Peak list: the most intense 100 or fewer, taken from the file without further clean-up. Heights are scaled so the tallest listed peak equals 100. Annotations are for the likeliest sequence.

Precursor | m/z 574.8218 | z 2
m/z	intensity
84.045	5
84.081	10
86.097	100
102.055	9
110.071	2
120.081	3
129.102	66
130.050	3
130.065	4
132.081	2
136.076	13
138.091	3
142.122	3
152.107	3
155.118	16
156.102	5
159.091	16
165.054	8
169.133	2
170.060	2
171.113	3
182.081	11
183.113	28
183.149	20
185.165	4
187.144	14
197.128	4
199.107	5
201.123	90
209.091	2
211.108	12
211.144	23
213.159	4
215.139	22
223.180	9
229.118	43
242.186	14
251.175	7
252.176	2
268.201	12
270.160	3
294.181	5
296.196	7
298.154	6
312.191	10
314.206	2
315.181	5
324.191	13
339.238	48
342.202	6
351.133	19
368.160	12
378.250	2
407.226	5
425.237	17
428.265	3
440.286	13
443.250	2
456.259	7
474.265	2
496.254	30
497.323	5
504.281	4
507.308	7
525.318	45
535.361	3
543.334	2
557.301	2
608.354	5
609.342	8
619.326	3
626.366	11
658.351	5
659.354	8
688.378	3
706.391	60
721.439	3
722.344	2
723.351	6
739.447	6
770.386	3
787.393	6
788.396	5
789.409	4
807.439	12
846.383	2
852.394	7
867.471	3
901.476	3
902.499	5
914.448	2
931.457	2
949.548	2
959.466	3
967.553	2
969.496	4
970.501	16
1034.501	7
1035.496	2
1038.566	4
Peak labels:
182.081 y1
368.160 y2
496.254 y3
609.342 y4
706.391 y5
807.439 y6
229.118 b2
342.202 b3
443.250 b4
967.553 b8
211.108 b2-H2O
324.191 b3-H2O
425.237 b4-H2O
949.548 b8-H2O
102.055 a1
201.123 a2
314.206 a3
171.113 int. TP-CO
183.149 int. PL-CO
185.165 int. VL-CO
187.144 int. LT-CO
197.128 int. LT-H2O
199.107 int. TP
211.144 int. PL
213.159 int. VL
215.139 int. LT
242.186 int. LK
294.181 int. LTP-H2O
312.191 int. LTP
315.181 int. KW
339.238 int. PLK
428.265 int. LKW
440.286 int. TPLK
525.318 int. PLKW
84.045 E-H2O immonium
84.081 K-NH3 immonium
86.097 L/I immonium
136.076 Y immonium
159.091 W immonium
Possible sequences:
1. EVLTPLKWY (confident)
Backbone bonds with an ion: 7 of 8
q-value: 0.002
From protein: Amelogenin, X isoform (AMELX, Q99217)
Location: 34-42
Organism: Homo sapiens
Observed mass: 1147.629 Da

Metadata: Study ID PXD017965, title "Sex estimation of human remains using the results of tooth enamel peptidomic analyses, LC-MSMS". Material from Homo sapiens was analysed. Experimental condition: material: tooth enamel (archaeological remains). Digestion enzyme: none used. The instrument used was Q Exactive.